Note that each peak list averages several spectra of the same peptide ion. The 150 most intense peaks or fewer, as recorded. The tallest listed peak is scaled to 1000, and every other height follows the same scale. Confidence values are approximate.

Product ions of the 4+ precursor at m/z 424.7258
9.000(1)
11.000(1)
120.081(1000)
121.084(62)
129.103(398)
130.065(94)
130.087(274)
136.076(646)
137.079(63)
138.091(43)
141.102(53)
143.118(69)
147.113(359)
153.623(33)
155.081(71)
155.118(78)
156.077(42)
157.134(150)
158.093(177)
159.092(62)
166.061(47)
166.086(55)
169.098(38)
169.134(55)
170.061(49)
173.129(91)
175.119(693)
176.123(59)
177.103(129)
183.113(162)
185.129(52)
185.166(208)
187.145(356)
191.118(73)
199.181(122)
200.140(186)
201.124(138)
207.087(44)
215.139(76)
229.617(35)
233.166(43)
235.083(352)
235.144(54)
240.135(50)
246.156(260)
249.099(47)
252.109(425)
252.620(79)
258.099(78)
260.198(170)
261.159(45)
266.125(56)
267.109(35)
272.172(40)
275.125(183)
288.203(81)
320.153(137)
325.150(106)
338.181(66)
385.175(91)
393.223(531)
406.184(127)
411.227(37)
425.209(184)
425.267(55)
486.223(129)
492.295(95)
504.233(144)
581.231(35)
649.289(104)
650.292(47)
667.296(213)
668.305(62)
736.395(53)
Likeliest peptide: HHQTYVTNLNN[Deamidated]LIK
Match confidence: speculative, 35%
Other contenders: HHQTYVTN[Deamidated]LNNLIK [speculative, 30%]; HHQTYVTNLN[Deamidated]NLIK [speculative, 25%]
The peaks do not settle the modification site.
From protein: Superoxide dismutase [Fe] (sodB, P0AGD3)
Location: 31-44
Species: Escherichia coli
Ion assignments (first sequence):
136.076: imm Y
129.103: y1-H2O
147.113: y1
187.145: y3^2
130.087: y1-NH3
667.296: b5
275.125: b2
260.198: y2
504.233: b4
486.223: b4-H2O
325.150: b5-H2O^2
649.289: b5-H2O
385.175: b3-H2O
252.620: b4^2
137.079: imm Y M+1
668.305: b5 M+1
650.292: b5-H2O M+1

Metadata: Material from Escherichia coli was analysed. Dissociation method: HCD.